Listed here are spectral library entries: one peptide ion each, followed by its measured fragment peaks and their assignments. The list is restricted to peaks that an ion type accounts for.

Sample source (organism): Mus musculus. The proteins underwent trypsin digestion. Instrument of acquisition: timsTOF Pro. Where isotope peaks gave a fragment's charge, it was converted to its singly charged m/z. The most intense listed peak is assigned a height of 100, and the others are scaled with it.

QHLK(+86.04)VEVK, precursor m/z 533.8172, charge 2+
(1066.631 100.0) "parent"
(902.516 7.8) "b7-H2O"
(821.456 6.0) "b6"
(804.433 5.9) "b6-NH3"
(803.453 10.5) "b6-H2O"
(801.504 29.7) "y6"
(692.415 2.8) "b5"
(688.427 14.4) "y5"
(675.380 2.7) "b5-NH3"
(576.316 9.1) "b4-NH3"
(575.325 5.6) "b4-H2O"
(474.293 8.2) "y4"
(469.789 10.7) "y7 2+"
(379.208 2.7) "b3"
(362.182 3.1) "b3-NH3"
(361.200 1.9) "b3-H2O"
(266.125 2.5) "b2"
(249.097 7.1) "b2-NH3"
Probability correct: 0.90